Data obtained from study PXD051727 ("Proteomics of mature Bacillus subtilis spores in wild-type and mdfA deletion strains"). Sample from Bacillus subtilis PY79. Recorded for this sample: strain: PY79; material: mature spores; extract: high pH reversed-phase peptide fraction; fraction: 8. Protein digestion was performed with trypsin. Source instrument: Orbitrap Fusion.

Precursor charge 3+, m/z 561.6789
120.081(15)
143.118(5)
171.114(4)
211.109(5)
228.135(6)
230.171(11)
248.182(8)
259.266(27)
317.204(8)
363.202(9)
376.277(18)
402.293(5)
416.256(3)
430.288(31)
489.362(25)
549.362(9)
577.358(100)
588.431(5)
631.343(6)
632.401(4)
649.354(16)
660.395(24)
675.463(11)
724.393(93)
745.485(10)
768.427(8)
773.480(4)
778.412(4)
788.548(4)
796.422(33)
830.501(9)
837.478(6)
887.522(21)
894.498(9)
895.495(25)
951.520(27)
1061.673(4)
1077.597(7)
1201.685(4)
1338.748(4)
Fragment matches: 376.277 = y1+ +K(+229.16) | 489.362 = y2+ +L | 588.431 = y3+ +V | 675.463 = y4+ +S | 788.548 = y5+ +L | 649.354 = b4+ | 796.422 = b5+ +F | 895.495 = b6+ +V | 631.343 = b4-H2O+ | 778.412 = b5-H2O+ | 1077.597 = b8-H2O+ | 768.427 = a5+ | 120.081 = immonium F | 230.171 = tag ion
Peptide call: (+229.16)-QFGSFVLSVLK(+229.16) 0.99
Error: -1.4 ppm; Matched intensity: 30%; Bond coverage: 7 of 10; Protein: Uncharacterized protein YvbI (yvbI, O32246); Position in protein: 45-55; Taxon: Bacillus subtilis; Observed mass: 1682.015 Da; Residues whose order the peaks leave open: Q1-S4